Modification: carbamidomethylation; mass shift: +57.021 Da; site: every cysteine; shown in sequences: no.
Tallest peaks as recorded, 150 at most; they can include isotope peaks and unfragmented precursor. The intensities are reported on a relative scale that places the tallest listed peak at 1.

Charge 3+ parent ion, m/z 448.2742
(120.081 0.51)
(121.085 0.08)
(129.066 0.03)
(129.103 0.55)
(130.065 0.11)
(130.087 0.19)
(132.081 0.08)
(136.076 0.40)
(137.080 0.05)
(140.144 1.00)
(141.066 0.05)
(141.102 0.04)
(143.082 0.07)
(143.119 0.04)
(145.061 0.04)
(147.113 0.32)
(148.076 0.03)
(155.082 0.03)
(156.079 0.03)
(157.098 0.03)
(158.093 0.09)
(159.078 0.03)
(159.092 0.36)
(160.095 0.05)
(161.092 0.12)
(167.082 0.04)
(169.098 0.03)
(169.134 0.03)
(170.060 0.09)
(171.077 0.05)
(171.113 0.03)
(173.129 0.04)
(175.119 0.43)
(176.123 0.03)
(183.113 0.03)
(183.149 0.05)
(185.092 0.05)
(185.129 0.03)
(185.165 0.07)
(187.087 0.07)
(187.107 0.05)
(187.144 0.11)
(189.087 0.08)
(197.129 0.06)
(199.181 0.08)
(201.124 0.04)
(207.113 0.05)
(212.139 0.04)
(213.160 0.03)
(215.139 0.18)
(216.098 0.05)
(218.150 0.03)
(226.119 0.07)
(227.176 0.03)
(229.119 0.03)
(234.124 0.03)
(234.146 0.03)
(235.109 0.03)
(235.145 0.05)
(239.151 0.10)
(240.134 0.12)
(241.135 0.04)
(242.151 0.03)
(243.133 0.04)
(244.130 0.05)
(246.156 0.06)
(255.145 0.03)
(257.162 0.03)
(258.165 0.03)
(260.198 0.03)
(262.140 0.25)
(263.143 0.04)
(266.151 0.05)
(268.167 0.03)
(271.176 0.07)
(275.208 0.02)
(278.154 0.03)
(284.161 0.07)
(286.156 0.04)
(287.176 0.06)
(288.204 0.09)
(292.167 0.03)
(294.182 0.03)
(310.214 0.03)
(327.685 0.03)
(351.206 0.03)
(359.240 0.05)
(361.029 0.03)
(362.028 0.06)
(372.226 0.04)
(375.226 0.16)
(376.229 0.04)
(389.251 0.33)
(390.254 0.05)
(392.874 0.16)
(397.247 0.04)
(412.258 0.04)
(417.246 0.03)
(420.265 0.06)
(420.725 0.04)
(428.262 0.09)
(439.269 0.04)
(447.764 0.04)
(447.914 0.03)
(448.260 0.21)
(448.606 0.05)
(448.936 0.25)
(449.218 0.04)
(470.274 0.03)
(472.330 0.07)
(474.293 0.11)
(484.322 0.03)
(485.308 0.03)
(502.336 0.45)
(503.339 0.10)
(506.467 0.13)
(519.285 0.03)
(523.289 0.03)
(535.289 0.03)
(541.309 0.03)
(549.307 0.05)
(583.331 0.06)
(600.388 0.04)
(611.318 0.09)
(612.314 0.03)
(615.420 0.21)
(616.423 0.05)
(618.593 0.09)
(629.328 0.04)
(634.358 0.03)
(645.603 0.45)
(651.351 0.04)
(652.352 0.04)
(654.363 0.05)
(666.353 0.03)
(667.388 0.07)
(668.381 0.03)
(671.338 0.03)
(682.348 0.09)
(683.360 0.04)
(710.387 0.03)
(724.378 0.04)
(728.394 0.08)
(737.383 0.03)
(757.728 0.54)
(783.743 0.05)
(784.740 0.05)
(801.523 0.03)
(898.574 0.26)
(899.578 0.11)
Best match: TSQKPSVLLTLR 99%
PTMs: none
Elemental formula: C59H107N17O18
Error: +2.1 ppm
Intensity explained: 23%
Backbone bonds with an ion: 9 of 11
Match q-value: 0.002
From protein: Xaa-Pro dipeptidase (PEPD, P12955)
Neutral mass: 1341.801 Da
Cleavage: one end was not made by the enzyme
Residues whose order the peaks leave open: T1-S2, Q3-K4
Fragment annotation: y1-17 = 158.093; a2 = 161.092; b2-18 = 171.077; y1 = 175.119; y1 isotope = 176.123; b2 = 189.087; int(PSV-18) = 266.151; y2-17 = 271.176; int(PSV) = 284.161; y2 = 288.204; y3-17 = 372.226; y3 = 389.251; y3 isotope = 390.254; int(PSVL) = 397.247; int(KPSV) = 412.258; y4-18 = 484.322; y4-17 = 485.308; y4 = 502.336; y4 isotope = 503.339; b6-18 = 611.318; y5 = 615.420; y5 isotope = 616.423; b6 = 629.328; b7-18 = 710.387; b7 = 728.394; y7 = 801.523; y8 = 898.574; y8 isotope = 899.578

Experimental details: Sample species: Homo sapiens. Experimental condition: strain: Panc-1; material: pancreatic ductal adenocarcinoma cells; treatment: pull-down with bait Flag-PAI-1; extract: anti-Flag immunoprecipitate. For digestion, trypsin was used. Instrument used: Q Exactive Plus. Fragmentation used: HCD.